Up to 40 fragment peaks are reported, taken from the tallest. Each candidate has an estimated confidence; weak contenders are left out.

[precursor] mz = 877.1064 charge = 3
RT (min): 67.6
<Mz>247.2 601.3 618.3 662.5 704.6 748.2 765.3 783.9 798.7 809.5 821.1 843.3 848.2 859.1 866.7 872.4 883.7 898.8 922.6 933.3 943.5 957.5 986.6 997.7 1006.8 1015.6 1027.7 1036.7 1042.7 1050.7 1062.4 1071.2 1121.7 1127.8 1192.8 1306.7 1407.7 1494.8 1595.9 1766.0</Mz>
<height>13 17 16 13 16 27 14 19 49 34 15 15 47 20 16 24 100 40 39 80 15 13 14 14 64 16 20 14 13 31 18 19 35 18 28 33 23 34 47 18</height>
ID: MDENQFVAVTSTNAAKIFNLYPR, 99%
Calculated mass: 2628.3006 Da | Matched intensity: 74% | Bonds covered: 15 of 22 | Measured neutral mass: 2628.297 Da
Explained peaks: 247.2 -> b_2, 601.3 -> b_5-NH3, 618.3 -> b_5, 662.5 -> b_12++ or y_5, 704.6 -> y_12++, 748.2 -> b_6-NH3 or y_13++, 765.3 -> b_6, 798.7 -> y_14++, 809.5 -> y_6, 848.2 -> y_15++, 883.7 -> y_16++, 922.6 -> y_7, 933.3 -> y_17++, 997.7 -> y_18-H2O++, 1006.8 -> y_18++, 1050.7 -> y_8, 1121.7 -> y_9, 1127.8 -> y_20++, 1192.8 -> y_10, 1306.7 -> y_11, 1407.7 -> y_12, 1494.8 -> y_13, 1595.9 -> y_14, 1766.0 -> y_16

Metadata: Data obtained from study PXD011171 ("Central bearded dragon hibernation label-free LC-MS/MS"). The sample was obtained from Pogona vitticeps. The proteins had been digested by trypsin. Which instrument? Orbitrap Fusion Lumos. The fragment scans are low resolution (about ±0.5 m/z).